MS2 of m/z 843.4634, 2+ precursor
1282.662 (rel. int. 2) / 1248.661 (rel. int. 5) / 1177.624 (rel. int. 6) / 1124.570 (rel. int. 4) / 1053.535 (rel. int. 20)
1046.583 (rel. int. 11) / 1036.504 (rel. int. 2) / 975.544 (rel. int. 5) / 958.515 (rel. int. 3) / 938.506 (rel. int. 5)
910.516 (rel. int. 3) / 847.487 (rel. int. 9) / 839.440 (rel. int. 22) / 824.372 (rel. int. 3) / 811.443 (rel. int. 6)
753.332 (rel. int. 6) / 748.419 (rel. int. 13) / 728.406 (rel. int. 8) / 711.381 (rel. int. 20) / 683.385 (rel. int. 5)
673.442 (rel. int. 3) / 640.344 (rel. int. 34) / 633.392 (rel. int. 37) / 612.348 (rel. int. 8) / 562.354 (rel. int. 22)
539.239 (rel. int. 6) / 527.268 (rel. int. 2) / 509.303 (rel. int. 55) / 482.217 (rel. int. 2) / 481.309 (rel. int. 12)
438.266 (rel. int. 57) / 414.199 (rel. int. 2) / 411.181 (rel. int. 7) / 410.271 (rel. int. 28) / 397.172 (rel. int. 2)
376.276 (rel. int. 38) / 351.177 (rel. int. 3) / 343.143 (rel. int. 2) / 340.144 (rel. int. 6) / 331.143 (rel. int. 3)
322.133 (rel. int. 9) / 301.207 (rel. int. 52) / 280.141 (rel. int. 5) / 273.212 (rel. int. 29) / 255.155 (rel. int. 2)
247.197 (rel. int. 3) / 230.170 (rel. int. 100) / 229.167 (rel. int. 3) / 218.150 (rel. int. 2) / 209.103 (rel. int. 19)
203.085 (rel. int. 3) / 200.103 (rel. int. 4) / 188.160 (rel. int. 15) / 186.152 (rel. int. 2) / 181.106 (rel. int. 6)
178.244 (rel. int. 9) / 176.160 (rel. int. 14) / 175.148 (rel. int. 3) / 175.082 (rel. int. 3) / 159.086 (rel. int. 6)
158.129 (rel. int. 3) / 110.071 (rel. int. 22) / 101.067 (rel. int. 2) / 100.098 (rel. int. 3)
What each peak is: [(376.276, "y1 +K(tmt)"), (562.354, "y2 +W"), (633.392, "y3 +A"), (748.419, "y4 +D"), (847.487, "y5 +V"), (975.544, "y6 +Q"), (1046.583, "y7 +A"), (1177.624, "y8 +M"), (1248.661, "y9 +A"), (301.207, "b1 +(tmt)-A"), (438.266, "b2 +H"), (509.303, "b3 +A"), (640.344, "b4 +M"), (711.381, "b5 +A"), (839.440, "b6 +Q"), (938.506, "b7 +V"), (1053.535, "b8 +D"), (527.268, "b8++"), (1124.570, "b9 +A"), (958.515, "y6-NH3"), (1036.504, "b8-NH3"), (273.212, "a1"), (410.271, "a2"), (481.309, "a3"), (612.348, "a4"), (683.385, "a5"), (811.443, "a6"), (910.516, "a7"), (200.103, "int AQ"), (203.085, "int AM"), (209.103, "int HA"), (331.143, "int MAQ"), (340.144, "int HAM"), (411.181, "int HAMA"), (414.199, "int AQVD"), (110.071, "H immonium"), (230.170, "cleaved tag")]
Putative IDs:
#1 (tmt)-AHAMAQVDAWK(tmt) (confident)
Mods: a TMT 6/10/11-plex tag on the N-terminus and a TMT 6/10/11-plex tag on K11 | Calculated monoisotopic mass: 1684.9125 Da | Precursor mass error: -0.1 ppm | Explained intensity: 84% | Bonds covered: 10 of 10 | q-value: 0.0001 | Neutral mass: 1684.912 Da | Residues the ladder does not order: none

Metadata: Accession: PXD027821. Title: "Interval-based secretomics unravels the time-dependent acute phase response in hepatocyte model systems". Species of origin: Homo sapiens. Sample conditions: material: secretome (cell culture supernatant). The protease here was trypsin. Data acquired on Q Exactive.